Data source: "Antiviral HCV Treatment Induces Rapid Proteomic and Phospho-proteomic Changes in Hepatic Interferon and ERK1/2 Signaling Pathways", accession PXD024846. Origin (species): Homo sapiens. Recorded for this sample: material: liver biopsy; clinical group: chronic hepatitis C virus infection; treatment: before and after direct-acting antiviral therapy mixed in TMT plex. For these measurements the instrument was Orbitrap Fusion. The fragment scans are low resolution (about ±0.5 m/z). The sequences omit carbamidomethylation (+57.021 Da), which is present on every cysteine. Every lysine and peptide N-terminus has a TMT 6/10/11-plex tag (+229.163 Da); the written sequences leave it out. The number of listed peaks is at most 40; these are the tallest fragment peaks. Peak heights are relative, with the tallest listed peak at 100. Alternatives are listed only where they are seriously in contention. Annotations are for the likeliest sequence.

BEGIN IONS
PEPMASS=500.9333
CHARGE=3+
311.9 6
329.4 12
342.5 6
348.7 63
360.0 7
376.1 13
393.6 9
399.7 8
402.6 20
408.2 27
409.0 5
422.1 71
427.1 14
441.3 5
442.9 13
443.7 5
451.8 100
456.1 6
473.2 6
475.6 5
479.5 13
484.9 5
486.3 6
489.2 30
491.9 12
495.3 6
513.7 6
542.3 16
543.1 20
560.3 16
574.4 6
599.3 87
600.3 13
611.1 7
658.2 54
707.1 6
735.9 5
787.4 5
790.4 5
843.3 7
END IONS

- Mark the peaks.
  [(376.1, "y1"), (543.1, "y2"), (658.2, "y3"), (451.8, "y5++"), (599.3, "b4"), (348.7, "b5++"), (843.3, "b6"), (422.1, "b6++"), (479.5, "b7++"), (560.3, "y3-H3PO4"), (402.6, "y5-H3PO4++"), (600.3, "b4 isotope")]

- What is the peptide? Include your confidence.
  VVGNPFDS[+79.9663]K
Chance of being right: 0.99

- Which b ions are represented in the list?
  b4, b5, b6 and b7.